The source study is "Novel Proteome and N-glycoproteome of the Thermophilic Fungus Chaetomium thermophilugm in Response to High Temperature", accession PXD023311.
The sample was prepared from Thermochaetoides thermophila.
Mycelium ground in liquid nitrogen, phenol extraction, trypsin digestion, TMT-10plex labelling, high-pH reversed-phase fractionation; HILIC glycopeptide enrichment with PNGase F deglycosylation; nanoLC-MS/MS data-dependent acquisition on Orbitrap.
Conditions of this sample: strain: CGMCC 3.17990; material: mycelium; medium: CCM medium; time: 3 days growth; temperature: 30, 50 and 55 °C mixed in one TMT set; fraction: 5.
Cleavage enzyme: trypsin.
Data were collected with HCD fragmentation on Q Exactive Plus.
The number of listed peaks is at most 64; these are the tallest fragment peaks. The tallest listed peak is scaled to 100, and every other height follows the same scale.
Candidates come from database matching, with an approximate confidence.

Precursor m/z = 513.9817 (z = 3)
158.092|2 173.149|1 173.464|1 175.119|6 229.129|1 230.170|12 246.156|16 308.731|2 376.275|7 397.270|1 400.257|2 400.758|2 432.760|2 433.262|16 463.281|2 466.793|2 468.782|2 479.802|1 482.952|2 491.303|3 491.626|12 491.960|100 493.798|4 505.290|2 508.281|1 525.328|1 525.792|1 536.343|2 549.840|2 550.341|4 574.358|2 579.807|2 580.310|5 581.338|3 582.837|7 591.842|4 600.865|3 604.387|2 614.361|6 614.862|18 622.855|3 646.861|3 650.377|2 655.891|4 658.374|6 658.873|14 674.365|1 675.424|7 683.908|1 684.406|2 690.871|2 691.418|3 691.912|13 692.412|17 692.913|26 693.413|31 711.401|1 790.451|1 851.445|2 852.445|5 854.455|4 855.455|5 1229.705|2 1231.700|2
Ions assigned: y1 +K(+229.16) at 376.275; y2 +D at 491.303; y2^2 at 246.156; y3 +L at 604.387; y4 +A at 675.424; y5 +D at 790.451; y6^2 +K(+229.16) at 574.358; b3^2 +(+229.16)-YK(+229.16)D at 433.262; b4^2 +A at 468.782; b5^2 +L at 525.328; b6^2 +D at 582.837; whole tag at 230.170
Match: (+229.16)-YK(+229.16)DALDK(+229.16) (99%)
PTMs: a TMT 6/10/11-plex tag on the N-terminus, a TMT 6/10/11-plex tag on K2 and a TMT 6/10/11-plex tag on K7
Theoretical neutral mass: 1538.9277 Da
Mass error: -2.9 ppm
Share of listed intensity explained: 18%
Bond coverage: 6 of 6
Species: Chaetomium thermophilum
Order taken from the database: none